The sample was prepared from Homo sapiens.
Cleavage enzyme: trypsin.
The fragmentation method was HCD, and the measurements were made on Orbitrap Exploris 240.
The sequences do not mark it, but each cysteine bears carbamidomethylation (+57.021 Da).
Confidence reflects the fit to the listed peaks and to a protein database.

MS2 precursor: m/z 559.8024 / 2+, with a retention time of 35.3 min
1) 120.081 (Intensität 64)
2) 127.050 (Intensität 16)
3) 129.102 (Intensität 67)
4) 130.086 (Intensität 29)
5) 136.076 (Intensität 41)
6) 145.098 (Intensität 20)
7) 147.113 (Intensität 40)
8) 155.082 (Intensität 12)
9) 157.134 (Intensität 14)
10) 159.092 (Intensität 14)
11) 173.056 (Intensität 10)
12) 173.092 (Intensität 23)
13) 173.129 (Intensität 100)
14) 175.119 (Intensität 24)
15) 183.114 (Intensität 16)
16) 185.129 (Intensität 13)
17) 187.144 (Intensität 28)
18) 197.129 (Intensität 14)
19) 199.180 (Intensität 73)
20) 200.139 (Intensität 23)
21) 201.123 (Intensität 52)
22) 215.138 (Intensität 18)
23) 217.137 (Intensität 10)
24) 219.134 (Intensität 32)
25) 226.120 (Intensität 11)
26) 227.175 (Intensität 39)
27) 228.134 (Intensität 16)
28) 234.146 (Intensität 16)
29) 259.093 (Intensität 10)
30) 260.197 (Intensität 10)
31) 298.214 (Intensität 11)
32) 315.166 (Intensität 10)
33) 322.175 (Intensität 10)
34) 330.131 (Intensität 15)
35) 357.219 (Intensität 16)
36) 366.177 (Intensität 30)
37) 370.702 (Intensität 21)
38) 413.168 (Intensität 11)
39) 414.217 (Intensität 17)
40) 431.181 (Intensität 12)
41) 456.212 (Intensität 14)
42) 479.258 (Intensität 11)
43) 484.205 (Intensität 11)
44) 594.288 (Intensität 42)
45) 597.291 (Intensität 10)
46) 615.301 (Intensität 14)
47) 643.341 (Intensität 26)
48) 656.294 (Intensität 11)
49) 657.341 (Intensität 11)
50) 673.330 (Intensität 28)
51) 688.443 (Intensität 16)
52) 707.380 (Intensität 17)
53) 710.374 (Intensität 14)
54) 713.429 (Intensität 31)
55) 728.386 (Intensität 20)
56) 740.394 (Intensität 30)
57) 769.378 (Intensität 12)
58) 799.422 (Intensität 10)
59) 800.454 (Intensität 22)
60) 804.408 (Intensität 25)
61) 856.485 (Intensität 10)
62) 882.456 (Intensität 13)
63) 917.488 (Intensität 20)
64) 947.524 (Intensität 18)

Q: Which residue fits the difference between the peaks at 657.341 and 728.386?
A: The gap equals 71.045 and corresponds to alanine (A), which has a residue mass of 71.037.

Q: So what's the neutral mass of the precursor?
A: 1117.590 Da, where the mass equals 2 times (m/z − 1.00728).

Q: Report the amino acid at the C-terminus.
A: S, serine.

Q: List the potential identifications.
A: LLAEETAATIS
Probability: 0.99

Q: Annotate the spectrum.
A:
199.180,a2
201.123,y2-H2O
219.134,y2
227.175,b2
298.214,b3
657.341,b6
710.374,b7-H2O
728.386,b7
799.422,b8
882.456,b9-H2O